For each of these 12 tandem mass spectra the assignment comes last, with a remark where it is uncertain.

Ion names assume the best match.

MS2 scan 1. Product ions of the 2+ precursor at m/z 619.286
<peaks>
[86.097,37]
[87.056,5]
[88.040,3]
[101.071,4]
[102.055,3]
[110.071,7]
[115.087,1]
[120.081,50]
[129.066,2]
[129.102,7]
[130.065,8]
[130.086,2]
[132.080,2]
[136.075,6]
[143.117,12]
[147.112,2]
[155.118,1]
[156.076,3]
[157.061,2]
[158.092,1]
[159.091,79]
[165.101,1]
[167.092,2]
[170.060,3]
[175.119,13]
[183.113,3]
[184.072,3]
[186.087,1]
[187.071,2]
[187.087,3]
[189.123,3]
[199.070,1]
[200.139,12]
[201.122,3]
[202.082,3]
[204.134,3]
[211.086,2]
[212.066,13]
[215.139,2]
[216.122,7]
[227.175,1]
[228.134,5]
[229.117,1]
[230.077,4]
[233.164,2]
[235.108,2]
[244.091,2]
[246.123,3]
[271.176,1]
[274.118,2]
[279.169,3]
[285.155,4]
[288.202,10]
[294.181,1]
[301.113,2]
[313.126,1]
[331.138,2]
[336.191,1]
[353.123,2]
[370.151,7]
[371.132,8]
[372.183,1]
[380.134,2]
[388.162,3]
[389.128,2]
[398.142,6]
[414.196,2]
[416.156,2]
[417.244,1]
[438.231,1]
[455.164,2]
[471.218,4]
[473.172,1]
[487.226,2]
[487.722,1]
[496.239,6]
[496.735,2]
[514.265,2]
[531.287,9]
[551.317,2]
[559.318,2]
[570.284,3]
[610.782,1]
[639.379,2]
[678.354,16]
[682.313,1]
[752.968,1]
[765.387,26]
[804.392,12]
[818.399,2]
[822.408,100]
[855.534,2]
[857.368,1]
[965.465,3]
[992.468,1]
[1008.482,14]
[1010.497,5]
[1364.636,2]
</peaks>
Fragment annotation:
- y1+, 175.12
- y2+, 288.20
- y3+, 417.24
- y4+, 531.29
- y5+, 678.35
- y6+, 765.39
- y7+, 822.41
- y8+, 1008.48
- b2+, 230.08
- b3+, 416.16
- b4+, 473.17
- y1-NH3+, 158.09
- y2-NH3+, 271.18
- y4-NH3+, 514.27
- y7-H2O+, 804.39
- y8-NH3++, 496.24
- b2-H2O+, 212.07
- b3-H2O+, 398.14
- b4-H2O+, 455.16
- a2+, 202.08
- a3+, 388.16
- int(SF), 235.11
- int(NE), 244.09
- int(SW-CO), 246.12
- int(SW), 274.12
- int(SWG-H2O), 313.13
- int(SWG), 331.14
- imm(L/I), 86.10
- imm(N), 87.06
- imm(E), 102.06
- imm(F), 120.08
- imm(W), 159.09
Interpretation: (fo)-NSWGSFNELR
Chance of being right: 65%
Other candidates: NS(fo)WGSFNELR 20%
The fragments leave the site open.
Protein: Endothelin-converting enzyme/putative endopeptidase (SAMN05444388_108136, A0A1M5RHI3)
Precursor neutral mass: 1236.557 Da

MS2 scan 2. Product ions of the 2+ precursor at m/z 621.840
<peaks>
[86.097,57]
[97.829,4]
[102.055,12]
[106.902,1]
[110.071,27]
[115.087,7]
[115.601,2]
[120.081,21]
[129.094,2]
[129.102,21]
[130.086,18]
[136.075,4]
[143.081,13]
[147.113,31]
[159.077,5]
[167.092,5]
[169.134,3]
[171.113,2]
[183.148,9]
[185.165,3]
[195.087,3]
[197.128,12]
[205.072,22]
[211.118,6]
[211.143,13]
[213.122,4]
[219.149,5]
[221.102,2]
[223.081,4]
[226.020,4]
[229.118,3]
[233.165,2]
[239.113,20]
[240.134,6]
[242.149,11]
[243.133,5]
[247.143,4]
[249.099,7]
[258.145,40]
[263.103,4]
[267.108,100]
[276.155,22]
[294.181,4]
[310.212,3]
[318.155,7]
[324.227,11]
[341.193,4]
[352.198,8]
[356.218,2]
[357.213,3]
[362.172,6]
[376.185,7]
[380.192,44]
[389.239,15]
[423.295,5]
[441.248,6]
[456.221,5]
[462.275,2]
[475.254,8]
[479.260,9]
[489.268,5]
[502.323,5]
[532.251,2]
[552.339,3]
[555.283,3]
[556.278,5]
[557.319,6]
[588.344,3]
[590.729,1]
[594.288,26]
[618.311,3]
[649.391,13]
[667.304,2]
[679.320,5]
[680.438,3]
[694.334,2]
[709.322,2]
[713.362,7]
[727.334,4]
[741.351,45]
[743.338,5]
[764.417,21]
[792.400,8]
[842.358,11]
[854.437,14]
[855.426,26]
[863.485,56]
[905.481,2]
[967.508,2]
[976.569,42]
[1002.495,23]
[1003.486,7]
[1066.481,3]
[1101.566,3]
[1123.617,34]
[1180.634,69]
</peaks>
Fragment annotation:
- y1+, 147.11
- y2+, 276.16
- y3+, 389.24
- y4+, 502.32
- y5+, 649.39
- y6+, 764.42
- y7+, 863.49
- y8+, 976.57
- y9++, 557.32
- b2+, 267.11
- b3+, 380.19
- b4+, 479.26
- b5+, 594.29
- b6+, 741.35
- b7+, 854.44
- y1-H2O+, 129.10
- y1-NH3+, 130.09
- y2-H2O+, 258.15
- b2-H2O+, 249.10
- b6-H2O++, 362.17
- a1+, 102.06
- a2+, 239.11
- a3+, 352.20
- a6+, 713.36
- int(LE), 243.13
- int(DF), 263.10
- int(LLE), 356.22
- int(DFL), 376.19
- int(LVDF), 475.25
- int(DFLL), 489.27
- imm(L/I), 86.10
- imm(H), 110.07
- imm(F), 120.08
Interpretation: (fo)-THLVDFLLEK
Chance of being right: 85%
Formula: C58H91N13O17
Explained intensity: 62%
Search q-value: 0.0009
Protein: Uncharacterized conserved protein YbbC, DUF1343 family (SAMN05444388_102378, A0A1M5J472)
Precursor neutral mass: 1241.665 Da
Residues the ladder does not order: none

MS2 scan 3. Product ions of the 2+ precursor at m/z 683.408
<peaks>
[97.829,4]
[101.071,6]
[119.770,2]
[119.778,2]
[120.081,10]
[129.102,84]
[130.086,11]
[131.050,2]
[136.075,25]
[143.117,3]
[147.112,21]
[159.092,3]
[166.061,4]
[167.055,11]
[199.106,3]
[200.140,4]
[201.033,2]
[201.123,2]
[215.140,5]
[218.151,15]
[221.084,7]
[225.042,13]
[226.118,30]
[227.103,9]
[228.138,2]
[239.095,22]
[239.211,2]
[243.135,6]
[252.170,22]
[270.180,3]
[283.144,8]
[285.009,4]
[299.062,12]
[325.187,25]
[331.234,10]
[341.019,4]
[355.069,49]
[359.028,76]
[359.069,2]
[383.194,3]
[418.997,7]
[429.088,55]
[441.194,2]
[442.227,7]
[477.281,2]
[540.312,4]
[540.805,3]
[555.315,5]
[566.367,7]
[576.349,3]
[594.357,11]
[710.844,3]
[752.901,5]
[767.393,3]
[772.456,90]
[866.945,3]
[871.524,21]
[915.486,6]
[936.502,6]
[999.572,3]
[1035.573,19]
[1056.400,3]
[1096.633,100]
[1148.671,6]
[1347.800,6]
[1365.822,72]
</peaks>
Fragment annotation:
- y1+, 147.11
- y2+, 218.15
- y3+, 331.23
- b5+, 566.37
- b9+, 936.50
- b10+, 1035.57
- b11+, 1148.67
- y1-H2O+, 129.10
- y1-NH3+, 130.09
- y2-H2O+, 200.14
- y2-NH3+, 201.12
- imm(Q), 101.07
Interpretation: IKPQVPSN(deam)AVIAK
Chance of being right: 50%
Precursor neutral mass: 1364.801 Da

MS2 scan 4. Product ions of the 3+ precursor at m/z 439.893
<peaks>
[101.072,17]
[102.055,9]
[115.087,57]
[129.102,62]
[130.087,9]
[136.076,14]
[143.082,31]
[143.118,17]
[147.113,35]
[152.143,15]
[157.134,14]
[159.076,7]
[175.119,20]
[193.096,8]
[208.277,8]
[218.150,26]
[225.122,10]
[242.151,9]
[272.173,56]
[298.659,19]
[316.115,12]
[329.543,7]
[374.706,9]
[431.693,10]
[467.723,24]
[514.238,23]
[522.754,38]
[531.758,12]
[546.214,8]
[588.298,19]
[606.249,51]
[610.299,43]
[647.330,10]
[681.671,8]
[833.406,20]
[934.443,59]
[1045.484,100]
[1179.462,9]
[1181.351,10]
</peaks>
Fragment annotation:
- y1+, 147.11
- y2+, 218.15
- y5+, 647.33
- y7+, 833.41
- y8+, 934.44
- y8++, 467.72
- y9++, 531.76
- y10++, 588.30
- b2+, 143.08
- y1-H2O+, 129.10
- y1-NH3+, 130.09
- y9-NH3+, 1045.48
- y9-H2O++, 522.75
- a2+, 115.09
- int(TG), 159.08
- int(IQ), 242.15
- int(GEE), 316.12
- imm(Q), 101.07
- imm(E), 102.06
Interpretation: AAIQTGEED(cam)KAK
Chance of being right: 30%
Other candidates: AAIQTGEE(cam)DKAK 30%; AAIQTGEEDK(cam)AK 5%; AAIQTGE(cam)EDKAK 5%
The fragments leave the site open.
Precursor neutral mass: 1316.657 Da

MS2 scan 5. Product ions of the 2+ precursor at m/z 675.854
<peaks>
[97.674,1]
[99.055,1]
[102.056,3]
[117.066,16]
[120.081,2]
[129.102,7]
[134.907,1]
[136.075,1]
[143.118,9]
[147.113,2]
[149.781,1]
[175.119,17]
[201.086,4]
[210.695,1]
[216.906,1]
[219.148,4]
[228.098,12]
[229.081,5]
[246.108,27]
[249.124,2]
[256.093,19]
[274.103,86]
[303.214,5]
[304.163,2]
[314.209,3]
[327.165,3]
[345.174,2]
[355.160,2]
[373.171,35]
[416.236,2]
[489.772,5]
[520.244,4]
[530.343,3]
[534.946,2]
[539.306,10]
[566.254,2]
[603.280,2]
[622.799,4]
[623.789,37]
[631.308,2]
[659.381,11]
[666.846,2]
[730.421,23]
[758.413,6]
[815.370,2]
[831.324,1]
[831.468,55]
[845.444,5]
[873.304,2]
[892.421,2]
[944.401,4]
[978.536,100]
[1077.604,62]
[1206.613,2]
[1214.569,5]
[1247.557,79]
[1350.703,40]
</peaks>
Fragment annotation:
- y1+, 175.12
- y2+, 303.21
- y4+, 530.34
- y5+, 659.38
- y6+, 730.42
- y7+, 831.47
- y7++, 416.24
- y8+, 978.54
- y8++, 489.77
- y9+, 1077.60
- y9++, 539.31
- b2+, 274.10
- b3+, 373.17
- b4+, 520.24
- b2-H2O+, 256.09
- b3-H2O+, 355.16
- b5-H2O+, 603.28
- a2+, 246.11
- a3+, 345.17
- parent-H2O++, 666.85
- parent+, 1350.70
- int(AE), 201.09
- int(FT), 249.12
- imm(E), 102.06
- imm(F), 120.08
Interpretation: SE(cam)VFTAEQVKR
Chance of being right: 55%
Other candidates: (cam)-SEVFTAEQVKR 15%
The fragments leave the site open.
Precursor neutral mass: 1349.693 Da

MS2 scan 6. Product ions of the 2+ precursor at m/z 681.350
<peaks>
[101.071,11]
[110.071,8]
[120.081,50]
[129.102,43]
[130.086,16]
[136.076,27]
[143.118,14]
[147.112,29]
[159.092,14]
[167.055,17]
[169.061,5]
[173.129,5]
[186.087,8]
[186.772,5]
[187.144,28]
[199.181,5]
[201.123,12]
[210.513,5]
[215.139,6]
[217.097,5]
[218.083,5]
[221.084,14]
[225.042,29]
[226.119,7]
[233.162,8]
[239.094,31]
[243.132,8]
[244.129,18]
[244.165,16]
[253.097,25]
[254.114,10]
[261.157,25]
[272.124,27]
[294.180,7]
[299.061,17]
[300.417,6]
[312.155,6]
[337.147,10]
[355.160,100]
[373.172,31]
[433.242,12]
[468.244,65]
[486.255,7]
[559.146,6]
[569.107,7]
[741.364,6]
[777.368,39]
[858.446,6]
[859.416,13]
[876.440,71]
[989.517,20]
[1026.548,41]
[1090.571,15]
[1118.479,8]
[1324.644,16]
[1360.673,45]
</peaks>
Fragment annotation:
- y1+, 147.11
- y2+, 261.16
- y4+, 433.24
- y7+, 777.37
- y8+, 876.44
- y9+, 989.52
- y10+, 1090.57
- b3+, 272.12
- b4+, 373.17
- b5+, 486.26
- y1-H2O+, 129.10
- y1-NH3+, 130.09
- y8-NH3+, 859.42
- b3-H2O+, 254.11
- b4-H2O+, 355.16
- b5-H2O+, 468.24
- a3+, 244.13
- int(VT-CO), 173.13
- int(AN), 186.09
- int(TI-CO), 187.14
- int(VT), 201.12
- int(TI), 215.14
Interpretation: (fo)-GSVTIVNTETANK
Chance of being right: 70%
Other candidates: GS(fo)VTIVNTETANK 15%
The fragments leave the site open.
Protein: DUF4876 domain-containing protein (SAMN05444388_10946, A0A1M5RXL0)
Precursor neutral mass: 1360.685 Da

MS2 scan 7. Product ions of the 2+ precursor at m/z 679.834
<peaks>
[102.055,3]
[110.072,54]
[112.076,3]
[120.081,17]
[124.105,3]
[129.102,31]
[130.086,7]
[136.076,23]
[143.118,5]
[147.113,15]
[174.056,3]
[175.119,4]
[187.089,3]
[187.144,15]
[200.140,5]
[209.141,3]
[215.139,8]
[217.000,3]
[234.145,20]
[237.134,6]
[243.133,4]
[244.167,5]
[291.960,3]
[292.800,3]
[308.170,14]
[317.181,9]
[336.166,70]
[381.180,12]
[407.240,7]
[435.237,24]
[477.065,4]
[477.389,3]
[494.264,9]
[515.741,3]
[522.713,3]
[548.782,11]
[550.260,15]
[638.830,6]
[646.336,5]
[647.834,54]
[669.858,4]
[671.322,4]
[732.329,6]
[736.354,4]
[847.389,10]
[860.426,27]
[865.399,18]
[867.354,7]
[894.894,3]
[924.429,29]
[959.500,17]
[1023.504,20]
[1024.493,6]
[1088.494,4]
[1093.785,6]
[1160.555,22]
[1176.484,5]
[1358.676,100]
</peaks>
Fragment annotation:
- y1+, 147.11
- y2+, 234.15
- y3+, 381.18
- y4+, 494.26
- y8+, 924.43
- y9+, 1023.50
- y10+, 1160.56
- b3+, 336.17
- b4+, 435.24
- b5+, 550.26
- b7+, 736.35
- b8+, 865.40
- y1-H2O+, 129.10
- y1-NH3+, 130.09
- y3-CH4SO+, 317.18
- y6-CH4SO+, 646.34
- y9-CH4SO+, 959.50
- b8-H2O+, 847.39
- a3+, 308.17
- a4+, 407.24
- parent-CH4SO++, 647.83
- parent-NH3++, 671.32
- int(HV-CO), 209.14
- int(EI-CO), 215.14
- int(HV), 237.13
- int(EI), 243.13
- imm(E), 102.06
- imm(H), 110.07
Interpretation: (fo)-VAHVDVSEIM(ox)SK
Chance of being right: 85%
Formula: C57H95N15O21S
Explained intensity: 63%
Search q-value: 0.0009
Precursor neutral mass: 1357.653 Da
Residues the ladder does not order: V1-A2, V6-S7

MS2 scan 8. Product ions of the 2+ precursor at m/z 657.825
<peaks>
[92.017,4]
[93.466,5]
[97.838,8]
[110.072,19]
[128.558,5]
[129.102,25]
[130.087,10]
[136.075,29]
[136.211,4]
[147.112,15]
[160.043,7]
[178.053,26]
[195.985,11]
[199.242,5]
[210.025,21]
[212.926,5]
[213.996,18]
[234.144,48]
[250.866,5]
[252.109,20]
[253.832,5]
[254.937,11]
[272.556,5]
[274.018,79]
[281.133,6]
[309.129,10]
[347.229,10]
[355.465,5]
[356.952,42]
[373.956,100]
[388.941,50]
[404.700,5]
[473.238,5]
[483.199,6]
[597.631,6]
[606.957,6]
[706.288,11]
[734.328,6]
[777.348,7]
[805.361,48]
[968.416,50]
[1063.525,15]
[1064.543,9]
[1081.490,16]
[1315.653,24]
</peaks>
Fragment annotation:
- y1+, 147.11
- y2+, 234.14
- y3+, 347.23
- y9+, 1063.53
- b2+, 252.11
- b6+, 706.29
- b7+, 805.36
- b8+, 968.42
- b9+, 1081.49
- y1-H2O+, 129.10
- y1-NH3+, 130.09
- imm(H), 110.07
- imm(Y), 136.08
Interpretation: HNPGE(cam)NVYISK
Chance of being right: 70%
Precursor neutral mass: 1313.635 Da

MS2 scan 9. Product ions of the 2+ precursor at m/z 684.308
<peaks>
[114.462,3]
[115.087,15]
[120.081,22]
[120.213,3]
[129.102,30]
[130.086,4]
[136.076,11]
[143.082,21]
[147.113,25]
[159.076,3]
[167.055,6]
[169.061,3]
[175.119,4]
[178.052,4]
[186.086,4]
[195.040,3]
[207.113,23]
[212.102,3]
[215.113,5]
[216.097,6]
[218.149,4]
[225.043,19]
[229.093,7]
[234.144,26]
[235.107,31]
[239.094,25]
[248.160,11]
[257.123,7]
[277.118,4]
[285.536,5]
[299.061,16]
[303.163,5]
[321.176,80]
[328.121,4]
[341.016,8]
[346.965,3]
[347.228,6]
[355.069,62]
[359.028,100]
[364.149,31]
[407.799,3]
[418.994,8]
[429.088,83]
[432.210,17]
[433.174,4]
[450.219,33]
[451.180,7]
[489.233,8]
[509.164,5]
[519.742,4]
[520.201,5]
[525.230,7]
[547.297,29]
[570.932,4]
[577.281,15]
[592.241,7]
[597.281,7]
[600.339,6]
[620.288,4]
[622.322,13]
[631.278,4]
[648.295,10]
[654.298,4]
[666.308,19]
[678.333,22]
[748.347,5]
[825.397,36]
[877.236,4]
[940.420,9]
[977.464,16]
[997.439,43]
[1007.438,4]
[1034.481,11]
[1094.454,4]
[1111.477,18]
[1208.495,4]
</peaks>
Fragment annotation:
- y1+, 147.11
- y2+, 248.16
- y3+, 347.23
- y5+, 577.28
- y6+, 678.33
- y7+, 825.40
- y8+, 940.42
- y9+, 997.44
- y10+, 1111.48
- b2+, 143.08
- b3+, 257.12
- y1-H2O+, 129.10
- y1-NH3+, 130.09
- y10-NH3+, 1094.45
- y11-NH3+, 1208.50
- a2+, 115.09
- int(DFT), 364.15
- imm(F), 120.08
Interpretation: AANNGDFTS(fo)DVTK
Chance of being right: 85%
Formula: C56H86N16O24
Explained intensity: 28%
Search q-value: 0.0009
Protein: Dipeptidyl-peptidase (SAMN05444388_103407, A0A1M5LBB3)
Precursor neutral mass: 1366.601 Da
Residues the ladder does not order: S9-D10

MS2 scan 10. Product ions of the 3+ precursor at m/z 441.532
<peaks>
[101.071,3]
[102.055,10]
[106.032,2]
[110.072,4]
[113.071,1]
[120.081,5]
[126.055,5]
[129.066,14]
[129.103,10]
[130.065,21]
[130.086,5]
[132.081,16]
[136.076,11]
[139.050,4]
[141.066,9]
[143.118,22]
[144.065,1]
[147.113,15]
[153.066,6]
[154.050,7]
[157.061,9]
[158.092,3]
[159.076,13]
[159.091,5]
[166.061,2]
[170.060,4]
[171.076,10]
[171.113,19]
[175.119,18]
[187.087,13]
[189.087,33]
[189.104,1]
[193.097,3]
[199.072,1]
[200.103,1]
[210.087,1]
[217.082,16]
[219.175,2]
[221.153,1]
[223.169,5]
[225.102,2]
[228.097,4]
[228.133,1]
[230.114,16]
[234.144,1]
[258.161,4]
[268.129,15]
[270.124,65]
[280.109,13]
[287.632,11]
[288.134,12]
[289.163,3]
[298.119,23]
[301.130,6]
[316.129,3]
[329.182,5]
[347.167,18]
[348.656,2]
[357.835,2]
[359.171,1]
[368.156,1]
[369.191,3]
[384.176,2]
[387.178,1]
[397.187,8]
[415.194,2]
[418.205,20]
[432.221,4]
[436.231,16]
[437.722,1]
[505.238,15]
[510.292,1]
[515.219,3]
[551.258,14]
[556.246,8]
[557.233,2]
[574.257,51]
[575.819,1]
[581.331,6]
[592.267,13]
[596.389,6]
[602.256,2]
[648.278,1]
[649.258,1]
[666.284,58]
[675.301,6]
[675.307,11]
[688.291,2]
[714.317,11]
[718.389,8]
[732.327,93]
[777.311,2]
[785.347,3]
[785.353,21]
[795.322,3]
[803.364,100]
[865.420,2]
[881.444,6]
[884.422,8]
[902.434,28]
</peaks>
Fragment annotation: nothing assigned
Interpretation: unassigned
Precursor neutral mass: 1321.574 Da

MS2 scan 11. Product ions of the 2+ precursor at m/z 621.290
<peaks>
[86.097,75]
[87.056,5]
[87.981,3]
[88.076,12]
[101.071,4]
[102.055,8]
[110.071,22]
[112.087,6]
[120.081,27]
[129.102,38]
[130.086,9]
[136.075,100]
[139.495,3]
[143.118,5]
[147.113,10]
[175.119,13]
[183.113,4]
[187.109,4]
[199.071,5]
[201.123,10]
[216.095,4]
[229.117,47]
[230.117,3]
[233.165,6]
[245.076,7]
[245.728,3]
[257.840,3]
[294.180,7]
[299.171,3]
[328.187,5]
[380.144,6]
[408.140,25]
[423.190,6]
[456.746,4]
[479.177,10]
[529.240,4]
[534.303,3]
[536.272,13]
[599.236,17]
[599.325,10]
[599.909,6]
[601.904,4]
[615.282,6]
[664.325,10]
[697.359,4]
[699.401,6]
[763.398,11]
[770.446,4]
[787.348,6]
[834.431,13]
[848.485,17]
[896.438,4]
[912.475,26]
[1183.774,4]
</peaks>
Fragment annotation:
- y1+, 147.11
- y3+, 423.19
- y4+, 536.27
- y5+, 664.33
- y6+, 763.40
- y7+, 834.43
- b2+, 245.08
- b3+, 408.14
- b4+, 479.18
- y1-H2O+, 129.10
- y1-NH3+, 130.09
- y6-CH4SO+, 699.40
- a3+, 380.14
- int(AVQ), 299.17
- imm(L/I), 86.10
- imm(Q), 101.07
- imm(E), 102.06
- imm(Y), 136.08
Interpretation: (fo)-SEYAVQLM(ox)EK
Chance of being right: 70%
Other candidates: S(fo)EYAVQLM(ox)EK 15%
The fragments leave the site open.
Protein: Small ribosomal subunit protein uS4 (rpsD, A5FN16)
Precursor neutral mass: 1240.565 Da

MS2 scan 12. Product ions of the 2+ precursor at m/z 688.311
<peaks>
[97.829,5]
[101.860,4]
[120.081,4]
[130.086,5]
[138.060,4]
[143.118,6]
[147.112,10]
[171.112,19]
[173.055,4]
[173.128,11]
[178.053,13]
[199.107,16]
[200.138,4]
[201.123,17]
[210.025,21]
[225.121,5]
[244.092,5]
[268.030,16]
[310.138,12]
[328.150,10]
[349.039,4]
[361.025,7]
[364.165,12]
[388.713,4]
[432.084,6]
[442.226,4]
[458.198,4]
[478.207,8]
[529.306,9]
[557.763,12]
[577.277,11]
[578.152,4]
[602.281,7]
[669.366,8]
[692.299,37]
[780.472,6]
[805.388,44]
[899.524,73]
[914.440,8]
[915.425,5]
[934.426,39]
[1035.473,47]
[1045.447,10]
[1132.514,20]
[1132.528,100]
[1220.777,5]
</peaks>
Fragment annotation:
- y1+, 147.11
- y3+, 364.17
- y4+, 478.21
- y5+, 577.28
- y6+, 692.30
- y7+, 805.39
- y8+, 934.43
- y9+, 1035.47
- y10+, 1132.53
- y11++, 602.28
- b2+, 173.06
- b3+, 244.09
- y1-NH3+, 130.09
- y10-H2O++, 557.76
- int(PT-CO), 171.11
- int(PT), 199.11
- int(PTE-H2O), 310.14
- int(PTE), 328.15
- int(IDVN), 442.23
Interpretation: GDAPTEIDVNGC(cam)K
Chance of being right: 99%
Formula: C55H90N16O23S
Explained intensity: 59%
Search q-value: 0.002
Protein: Conserved repeat domain protein (Fjoh_3952, A5FCV7)
Precursor neutral mass: 1374.607 Da
Residues the ladder does not order: G1-D2, G11-C12

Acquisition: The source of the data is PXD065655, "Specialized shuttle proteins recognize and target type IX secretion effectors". Organism(s): Flavobacterium johnsoniae. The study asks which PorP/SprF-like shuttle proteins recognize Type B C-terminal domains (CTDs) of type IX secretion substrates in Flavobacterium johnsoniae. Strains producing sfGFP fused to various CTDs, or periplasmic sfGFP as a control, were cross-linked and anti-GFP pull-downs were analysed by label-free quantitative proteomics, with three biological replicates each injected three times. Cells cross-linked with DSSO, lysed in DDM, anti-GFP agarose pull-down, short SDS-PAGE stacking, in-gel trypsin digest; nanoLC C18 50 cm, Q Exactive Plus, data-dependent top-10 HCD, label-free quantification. The digestion used trypsin. Instrument | Q Exactive Plus. These are deconvoluted peaks, so an ion of higher charge, the precursor included, can appear at its 1+ m/z.